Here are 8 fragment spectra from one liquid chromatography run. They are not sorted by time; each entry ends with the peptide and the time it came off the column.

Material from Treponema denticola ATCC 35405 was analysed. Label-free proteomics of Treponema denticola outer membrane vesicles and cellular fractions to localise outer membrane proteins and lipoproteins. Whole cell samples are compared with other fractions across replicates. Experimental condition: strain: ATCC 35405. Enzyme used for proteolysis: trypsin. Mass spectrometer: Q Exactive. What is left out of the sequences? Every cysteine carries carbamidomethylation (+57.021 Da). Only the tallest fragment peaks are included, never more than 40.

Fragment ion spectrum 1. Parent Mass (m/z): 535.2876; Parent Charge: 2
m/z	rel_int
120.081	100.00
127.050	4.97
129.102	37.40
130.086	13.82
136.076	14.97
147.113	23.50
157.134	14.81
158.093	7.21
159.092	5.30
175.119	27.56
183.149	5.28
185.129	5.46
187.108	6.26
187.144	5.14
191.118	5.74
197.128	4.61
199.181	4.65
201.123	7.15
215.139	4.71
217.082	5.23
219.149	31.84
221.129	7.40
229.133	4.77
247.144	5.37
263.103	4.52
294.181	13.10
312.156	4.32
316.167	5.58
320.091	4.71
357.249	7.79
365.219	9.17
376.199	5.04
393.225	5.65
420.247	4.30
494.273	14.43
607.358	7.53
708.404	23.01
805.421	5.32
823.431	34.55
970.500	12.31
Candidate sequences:
1. VFDTLTFAR, probability 99%
Matched peaks:
mz,ion
120.081,immonium F
158.093,y1-NH3
175.119,y1
187.144,TL-CO internal
197.128,TL-H2O internal
215.139,TL internal
217.082,DT internal
219.149,a2
229.133,b2-H2O
247.144,b2
263.103,FD internal
376.199,y3-NH3
393.225,y3
494.273,y4
607.358,y5
708.404,y6
805.421,y7-H2O
823.431,y7
970.500,y8
Retention time: 66.7 min

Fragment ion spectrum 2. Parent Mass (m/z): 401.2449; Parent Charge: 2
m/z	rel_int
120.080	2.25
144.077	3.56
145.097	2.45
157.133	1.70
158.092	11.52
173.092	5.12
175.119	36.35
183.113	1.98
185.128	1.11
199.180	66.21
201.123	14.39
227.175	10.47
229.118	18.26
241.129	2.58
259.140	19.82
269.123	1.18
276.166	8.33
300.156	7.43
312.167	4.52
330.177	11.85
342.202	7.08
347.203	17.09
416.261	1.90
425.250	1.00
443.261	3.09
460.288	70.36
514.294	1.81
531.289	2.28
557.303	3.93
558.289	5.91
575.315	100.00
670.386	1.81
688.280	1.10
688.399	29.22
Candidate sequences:
1. LLDLATR, probability 99%
Matched peaks:
mz,ion
145.097,AT-CO internal
157.133,LA-CO internal
158.092,y1-NH3
173.092,AT internal
175.119,y1
185.128,LA internal
199.180,a2
201.123,LD-CO internal
227.175,b2
229.118,LD internal
259.140,y2-NH3
276.166,y2
300.156,DLA internal
330.177,y3-NH3
342.202,b3
347.203,y3
443.261,y4-NH3
460.288,y4
557.303,y5-H2O
558.289,y5-NH3
575.315,y5
670.386,y6-H2O
688.399,y6
Retention time: 49.7 min

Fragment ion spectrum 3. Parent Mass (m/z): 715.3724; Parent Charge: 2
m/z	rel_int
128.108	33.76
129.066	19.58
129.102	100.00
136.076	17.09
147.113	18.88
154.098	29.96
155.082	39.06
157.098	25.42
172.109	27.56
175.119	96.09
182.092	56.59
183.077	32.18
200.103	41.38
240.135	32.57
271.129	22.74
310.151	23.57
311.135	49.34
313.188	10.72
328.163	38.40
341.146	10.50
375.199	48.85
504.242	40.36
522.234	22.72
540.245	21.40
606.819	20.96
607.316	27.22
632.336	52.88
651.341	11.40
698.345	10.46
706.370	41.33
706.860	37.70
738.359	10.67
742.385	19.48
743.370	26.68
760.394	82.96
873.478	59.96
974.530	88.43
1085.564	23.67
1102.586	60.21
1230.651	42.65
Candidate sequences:
1. QAQQTIQKEAER, probability 99%
Matched peaks:
mz,ion
172.109,a2
175.119,y1
182.092,b2-H2O
183.077,b2-NH3
200.103,b2
310.151,b3-H2O
311.135,b3-NH3
328.163,b3
375.199,y3
504.242,y4
540.245,b5-NH3
606.819,y10-H2O^2
607.316,y10-NH3^2
632.336,y5
651.341,y11^2
706.370,prec-H2O^2
706.860,prec-NH3^2
742.385,y6-H2O
743.370,y6-NH3
760.394,y6
873.478,y7
974.530,y8
1085.564,y9-NH3
1102.586,y9
1230.651,y10
Retention time: 23.0 min

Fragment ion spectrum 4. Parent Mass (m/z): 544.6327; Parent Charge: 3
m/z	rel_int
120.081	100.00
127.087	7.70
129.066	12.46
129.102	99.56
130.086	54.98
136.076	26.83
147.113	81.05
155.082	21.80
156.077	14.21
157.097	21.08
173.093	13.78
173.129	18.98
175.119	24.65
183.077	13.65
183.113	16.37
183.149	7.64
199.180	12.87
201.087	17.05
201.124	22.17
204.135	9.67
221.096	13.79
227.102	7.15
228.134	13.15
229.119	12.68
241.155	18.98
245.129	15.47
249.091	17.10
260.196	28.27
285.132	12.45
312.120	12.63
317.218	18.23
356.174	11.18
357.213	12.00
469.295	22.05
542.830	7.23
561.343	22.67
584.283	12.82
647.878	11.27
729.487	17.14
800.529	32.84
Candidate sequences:
1. M[Oxidation]TAEVFHALKDILK, probability 99%
Matched peaks:
mz,ion
120.081,immonium F
129.102,y1-H2O
130.086,y1-NH3
147.113,y1
155.082,TA-H2O internal
173.093,TA internal
183.077,AE-H2O internal
201.087,AE internal
201.124,EV-CO internal
221.096,a2
229.119,EV internal
249.091,b2
260.196,y2
285.132,FH internal
356.174,FHA internal
357.213,LKD internal
469.295,y8^2
542.830,y9^2
647.878,y11-H2O^2
729.487,y6
800.529,y7
Retention time: 71.8 min

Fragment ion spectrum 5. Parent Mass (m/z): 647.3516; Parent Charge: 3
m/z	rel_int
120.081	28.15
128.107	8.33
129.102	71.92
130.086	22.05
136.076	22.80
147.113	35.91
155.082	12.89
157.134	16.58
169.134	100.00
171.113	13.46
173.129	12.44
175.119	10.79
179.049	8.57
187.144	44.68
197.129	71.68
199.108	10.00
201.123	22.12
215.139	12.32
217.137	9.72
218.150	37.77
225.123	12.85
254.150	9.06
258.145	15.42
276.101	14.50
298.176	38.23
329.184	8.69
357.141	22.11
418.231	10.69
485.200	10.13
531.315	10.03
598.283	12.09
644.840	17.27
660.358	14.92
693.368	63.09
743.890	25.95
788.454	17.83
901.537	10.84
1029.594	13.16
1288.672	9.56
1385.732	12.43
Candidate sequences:
1. SGLPVTPGSDGAIKELAEAK, probability 99%
Matched peaks:
mz,ion
129.102,y1-H2O
130.086,y1-NH3
147.113,y1
201.123,y2-NH3
218.150,y2
258.145,b3
298.176,PVT internal
329.184,y3-H2O
357.141,PGSD internal
418.231,y4
485.200,PGSDGA internal
531.315,y5
644.840,y13^2
660.358,y6
693.368,y14^2
743.890,y15^2
788.454,y7
901.537,y8
1029.594,y10
1288.672,y13
1385.732,y14
Retention time: 64.0 min

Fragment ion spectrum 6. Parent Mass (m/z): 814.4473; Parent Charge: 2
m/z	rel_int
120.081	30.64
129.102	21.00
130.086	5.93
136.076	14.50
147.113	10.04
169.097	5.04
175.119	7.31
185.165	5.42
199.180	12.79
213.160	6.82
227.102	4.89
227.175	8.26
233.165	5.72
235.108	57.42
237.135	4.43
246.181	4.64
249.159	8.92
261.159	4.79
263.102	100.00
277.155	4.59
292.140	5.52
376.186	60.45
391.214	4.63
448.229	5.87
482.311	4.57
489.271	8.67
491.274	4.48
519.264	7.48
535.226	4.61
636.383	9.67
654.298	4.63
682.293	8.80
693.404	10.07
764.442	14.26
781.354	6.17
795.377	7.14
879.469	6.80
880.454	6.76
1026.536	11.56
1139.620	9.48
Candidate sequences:
1. DFLIIFDAGPGHVVK, probability 99%
Matched peaks:
mz,ion
120.081,immonium F
129.102,y1-H2O
130.086,y1-NH3
147.113,y1
199.180,LI-CO internal
227.175,LI internal
233.165,FL-CO internal
235.108,a2
237.135,HV internal
246.181,y2
261.159,FL internal
263.102,b2
292.140,PGH internal
376.186,b3
482.311,y4
489.271,b4
636.383,y6
693.404,y7
764.442,y8
879.469,y9
1026.536,y10
1139.620,y11
Retention time: 77.7 min

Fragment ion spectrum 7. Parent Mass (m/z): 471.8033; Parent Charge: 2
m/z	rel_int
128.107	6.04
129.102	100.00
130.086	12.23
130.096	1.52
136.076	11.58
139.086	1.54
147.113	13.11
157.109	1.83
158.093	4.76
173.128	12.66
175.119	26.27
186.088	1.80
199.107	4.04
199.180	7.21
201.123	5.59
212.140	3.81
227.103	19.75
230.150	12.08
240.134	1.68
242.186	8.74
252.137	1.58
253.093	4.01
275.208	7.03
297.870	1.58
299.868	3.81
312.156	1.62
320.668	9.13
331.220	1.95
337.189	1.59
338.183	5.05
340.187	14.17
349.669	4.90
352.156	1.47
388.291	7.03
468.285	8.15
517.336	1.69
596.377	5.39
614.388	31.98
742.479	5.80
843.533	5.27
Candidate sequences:
1. VTKPEIKK, probability 99%
Matched peaks:
mz,ion
129.102,y1-H2O
130.086,y1-NH3
147.113,y1
173.128,a2
201.123,b2
275.208,y2
340.187,PEI internal
388.291,y3
468.285,KPEI internal
517.336,y4
596.377,y5-H2O
614.388,y5
742.479,y6
843.533,y7
Retention time: 20.8 min

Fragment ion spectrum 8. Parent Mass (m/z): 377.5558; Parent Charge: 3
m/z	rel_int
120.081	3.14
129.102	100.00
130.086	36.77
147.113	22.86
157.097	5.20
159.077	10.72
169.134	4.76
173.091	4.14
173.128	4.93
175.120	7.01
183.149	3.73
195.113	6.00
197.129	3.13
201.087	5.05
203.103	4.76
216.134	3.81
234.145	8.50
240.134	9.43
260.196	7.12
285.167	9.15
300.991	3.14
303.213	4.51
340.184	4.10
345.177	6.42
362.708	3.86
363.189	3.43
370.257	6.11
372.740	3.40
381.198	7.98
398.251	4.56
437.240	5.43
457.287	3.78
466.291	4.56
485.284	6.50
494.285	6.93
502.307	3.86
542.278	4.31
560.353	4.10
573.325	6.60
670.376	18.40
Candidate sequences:
1. RQLSKEELK, probability 99%
Matched peaks:
mz,ion
129.102,y1-H2O
130.086,y1-NH3
147.113,y1
260.196,y2
285.167,b2
345.177,SKE internal
362.708,b6-H2O^2
370.257,a3
398.251,b3
457.287,a4
485.284,b4
Retention time: 22.4 min